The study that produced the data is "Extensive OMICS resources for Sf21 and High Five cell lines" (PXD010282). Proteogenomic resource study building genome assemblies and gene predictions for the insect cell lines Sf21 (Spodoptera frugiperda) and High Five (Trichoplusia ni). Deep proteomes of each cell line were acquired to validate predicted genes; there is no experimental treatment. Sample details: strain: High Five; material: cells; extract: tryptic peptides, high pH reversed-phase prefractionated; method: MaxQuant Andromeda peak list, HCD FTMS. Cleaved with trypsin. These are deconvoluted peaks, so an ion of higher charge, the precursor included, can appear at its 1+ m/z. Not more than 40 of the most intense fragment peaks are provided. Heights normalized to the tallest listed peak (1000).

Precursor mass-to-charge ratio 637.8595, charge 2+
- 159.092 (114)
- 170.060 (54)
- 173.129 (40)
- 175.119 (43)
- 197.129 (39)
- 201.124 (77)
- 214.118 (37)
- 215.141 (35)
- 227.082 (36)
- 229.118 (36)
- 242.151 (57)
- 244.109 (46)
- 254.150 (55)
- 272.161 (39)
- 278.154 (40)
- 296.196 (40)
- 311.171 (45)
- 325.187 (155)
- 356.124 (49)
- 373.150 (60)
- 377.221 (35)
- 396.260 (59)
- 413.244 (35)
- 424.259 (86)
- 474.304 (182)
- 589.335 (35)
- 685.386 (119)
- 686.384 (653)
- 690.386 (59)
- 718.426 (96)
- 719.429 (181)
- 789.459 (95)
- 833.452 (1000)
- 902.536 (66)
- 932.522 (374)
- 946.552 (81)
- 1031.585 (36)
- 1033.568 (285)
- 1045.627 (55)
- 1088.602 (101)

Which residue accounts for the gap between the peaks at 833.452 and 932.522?
The residue matching the gap of 99.070 is valine (V), residue mass 99.068.

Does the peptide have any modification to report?
No reportable modification.

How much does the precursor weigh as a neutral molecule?
In daltons, 1273.704, from (m/z − 1.00728) × 2.

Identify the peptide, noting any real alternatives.
AGLTVFPDLSVR
Confidence: 99%

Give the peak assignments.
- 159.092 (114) [unknown]
- 170.060 (54) [unknown]
- 173.129 (40) [internal TV-CO]
- 175.119 (43) [y1]
- 197.129 (39) [internal LT-H2O]
- 201.124 (77) [internal TV]
- 214.118 (37) [unknown]
- 215.141 (35) [internal LT]
- 227.082 (36) [unknown]
- 229.118 (36) [internal DL]
- 242.151 (57) [b3]
- 244.109 (46) [unknown]
- 254.150 (55) [internal GLT-H2O]
- 272.161 (39) [internal GLT]
- 278.154 (40) [unknown]
- 296.196 (40) [unknown]
- 311.171 (45) [unknown]
- 325.187 (155) [b4-H2O]
- 356.124 (49) [unknown]
- 373.150 (60) [unknown]
- 377.221 (35) [unknown]
- 396.260 (59) [unknown]
- 413.244 (35) [unknown]
- 424.259 (86) [b5-H2O]
- 474.304 (182) [y4]
- 589.335 (35) [b6]
- 685.386 (119) [unknown]
- 686.384 (653) [b7]
- 690.386 (59) [unknown]
- 718.426 (96) [unknown]
- 719.429 (181) [unknown]
- 789.459 (95) [unknown]
- 833.452 (1000) [y7]
- 902.536 (66) [unknown]
- 932.522 (374) [y8]
- 946.552 (81) [unknown]
- 1031.585 (36) [unknown]
- 1033.568 (285) [y9]
- 1045.627 (55) [unknown]
- 1088.602 (101) [unknown]

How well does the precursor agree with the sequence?
Computed m/z 637.8588, giving +1.1 ppm error.

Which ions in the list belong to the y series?
y1, y4, y7, y8 and y9.

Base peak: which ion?
What appears at m/z 833.452 is y7, namely the last 7 residues (FPDLSVR), charge 1+.